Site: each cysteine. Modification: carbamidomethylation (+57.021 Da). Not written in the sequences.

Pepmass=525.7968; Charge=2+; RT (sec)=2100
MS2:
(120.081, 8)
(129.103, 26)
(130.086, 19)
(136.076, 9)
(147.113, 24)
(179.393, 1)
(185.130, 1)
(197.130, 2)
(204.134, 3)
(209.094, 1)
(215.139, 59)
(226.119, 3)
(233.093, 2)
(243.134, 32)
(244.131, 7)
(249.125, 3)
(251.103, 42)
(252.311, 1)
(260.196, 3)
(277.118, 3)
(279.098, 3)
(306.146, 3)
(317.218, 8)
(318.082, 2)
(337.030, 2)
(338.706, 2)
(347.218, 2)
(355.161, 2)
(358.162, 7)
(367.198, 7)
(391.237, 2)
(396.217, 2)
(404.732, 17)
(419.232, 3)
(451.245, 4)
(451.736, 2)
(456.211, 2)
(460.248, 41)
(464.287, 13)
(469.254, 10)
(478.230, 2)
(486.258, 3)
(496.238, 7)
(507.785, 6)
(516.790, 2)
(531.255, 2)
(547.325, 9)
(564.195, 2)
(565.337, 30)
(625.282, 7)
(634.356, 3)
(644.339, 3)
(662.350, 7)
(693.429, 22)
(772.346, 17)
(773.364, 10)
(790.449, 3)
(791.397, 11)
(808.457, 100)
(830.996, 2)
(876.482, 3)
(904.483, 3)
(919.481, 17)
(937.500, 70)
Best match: IEDKTFGLK - confident, 99%
Mods: none; Formula: C48H79N11O15; Share of listed intensity explained: 78%; Backbone bonds with an ion: 8 of 8; From protein: Zinc finger CCCH domain-containing protein 15 (ZC3H15, Q8WU90); Taxon: Homo sapiens; Order not fixed by the main ion series: none
Fragment matches: 147.113: y1 | 260.196: y2 | 317.218: y3 | 464.287: y4 | 565.337: y5 | 693.429: y6 | 347.218: y6(2+) | 808.457: y7 | 404.732: y7(2+) | 937.500: y8 | 469.254: y8(2+) | 243.134: b2 | 358.162: b3 | 486.258: b4 | 791.397: b7 | 904.483: b8 | 129.103: y1-H2O | 130.086: y1-NH3 | 547.325: y5-H2O | 338.706: y6-NH3(2+) | 790.449: y7-H2O | 396.217: y7-NH3(2+) | 919.481: y8-H2O | 460.248: y8-H2O(2+) | 215.139: a2 | 876.482: a8 | 516.790: precursor-H2O(2+) | 244.131: internal-DK | 249.125: internal-TF | 306.146: internal-TFG | 419.232: internal-TFGL | 120.081: immonium F

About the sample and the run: Species sampled: Homo sapiens. Fragmentation by HCD.